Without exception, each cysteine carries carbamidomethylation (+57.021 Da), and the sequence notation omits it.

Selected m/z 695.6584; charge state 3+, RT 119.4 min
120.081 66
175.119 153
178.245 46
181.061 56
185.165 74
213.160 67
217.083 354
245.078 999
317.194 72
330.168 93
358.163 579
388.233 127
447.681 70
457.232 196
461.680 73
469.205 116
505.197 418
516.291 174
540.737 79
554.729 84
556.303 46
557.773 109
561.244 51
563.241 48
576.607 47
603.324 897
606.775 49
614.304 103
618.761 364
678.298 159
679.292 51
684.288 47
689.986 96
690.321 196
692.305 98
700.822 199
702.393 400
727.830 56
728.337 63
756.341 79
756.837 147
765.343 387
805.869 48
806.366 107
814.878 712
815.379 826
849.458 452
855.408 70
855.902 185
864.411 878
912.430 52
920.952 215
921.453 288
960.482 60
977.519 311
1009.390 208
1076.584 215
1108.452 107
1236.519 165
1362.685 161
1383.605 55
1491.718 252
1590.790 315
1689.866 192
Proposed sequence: DEIVVEGNDVQFVSQAAAR + a potassium ion in place of a proton (+37.956 Da) (site open) (confidence 90%)
From protein: Large ribosomal subunit protein uL6 (rpl-9, Q95Y90) | Residues: 140-158 | Neutral mass: 2083.953 Da
Assignments: Imm-F at 120.081 | y1 at 175.119 | IV-CO internal at 185.165 | IV internal at 213.160 | a2 at 217.083 | b2 at 245.078 | y3 at 317.194 | a3 at 330.168 | b3 at 358.163 | y4 at 388.233 | b4 at 457.232 | y5 at 516.291 | b5 at 556.303 | y16 3+ at 576.607 | y6 at 603.324 | y17 3+ at 614.304 | prec-NH3 3+ at 689.986 | prec-NH3 3+ 13C at 690.321 | y7 at 702.393 | y14-H2O 2+ at 756.341 | y14-NH3 2+ at 756.837 | y14 2+ at 765.343 | y15-H2O 2+ at 805.869 | y15-NH3 2+ at 806.366 | y15 2+ at 814.878 | y15 2+ 13C at 815.379 | y8 at 849.458 | y16-H2O 2+ at 855.408 | y16-NH3 2+ at 855.902 | y16 2+ at 864.411 | y17-NH3 2+ at 912.430 | y17 2+ at 920.952 | y17 2+ 13C at 921.453 | y9-NH3 at 960.482 | y9 at 977.519 | b9 at 1009.390 | y10 at 1076.584 | b10 at 1108.452 | b11 at 1236.519 | y13 at 1362.685 | b12 at 1383.605

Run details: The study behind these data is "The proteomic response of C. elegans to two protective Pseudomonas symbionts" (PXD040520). The sample was sourced from Caenorhabditis elegans. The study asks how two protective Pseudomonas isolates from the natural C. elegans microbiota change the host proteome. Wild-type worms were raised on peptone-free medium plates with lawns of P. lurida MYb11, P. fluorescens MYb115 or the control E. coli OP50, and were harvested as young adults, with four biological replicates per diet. The sample was digested using trypsin. Spectra from Orbitrap Fusion Lumos, fragmentation method HCD.